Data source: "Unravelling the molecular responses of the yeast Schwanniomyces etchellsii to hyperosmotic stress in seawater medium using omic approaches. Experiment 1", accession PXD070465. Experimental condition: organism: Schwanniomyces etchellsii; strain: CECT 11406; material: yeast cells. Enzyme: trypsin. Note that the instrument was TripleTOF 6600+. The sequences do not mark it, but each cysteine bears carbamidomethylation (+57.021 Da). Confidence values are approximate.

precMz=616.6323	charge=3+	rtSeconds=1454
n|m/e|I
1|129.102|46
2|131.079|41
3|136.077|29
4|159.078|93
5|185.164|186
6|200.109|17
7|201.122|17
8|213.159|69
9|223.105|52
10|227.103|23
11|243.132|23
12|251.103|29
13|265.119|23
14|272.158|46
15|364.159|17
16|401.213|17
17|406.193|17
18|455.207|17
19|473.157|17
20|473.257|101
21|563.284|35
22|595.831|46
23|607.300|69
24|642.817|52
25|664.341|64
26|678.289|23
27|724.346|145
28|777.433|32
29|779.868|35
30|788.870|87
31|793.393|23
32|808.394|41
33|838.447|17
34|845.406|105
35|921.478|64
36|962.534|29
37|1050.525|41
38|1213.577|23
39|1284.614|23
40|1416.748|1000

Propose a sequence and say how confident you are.
SALEYAYEIDNFKER, probability 99%

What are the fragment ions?
724.346 y11++
845.406 y13++
159.078 b2
788.870 y12++
607.300 y9++
921.478 y7
642.817 y10++
272.158 b3
131.079 a2
808.394 y6
1050.525 y8
779.868 y12-H2O++
136.077 immonium Y
1213.577 y9
1284.614 y10

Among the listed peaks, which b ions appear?
b2 and b3.

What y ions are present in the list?
y6, y7, y8, y9, y10, y11, y12 and y13.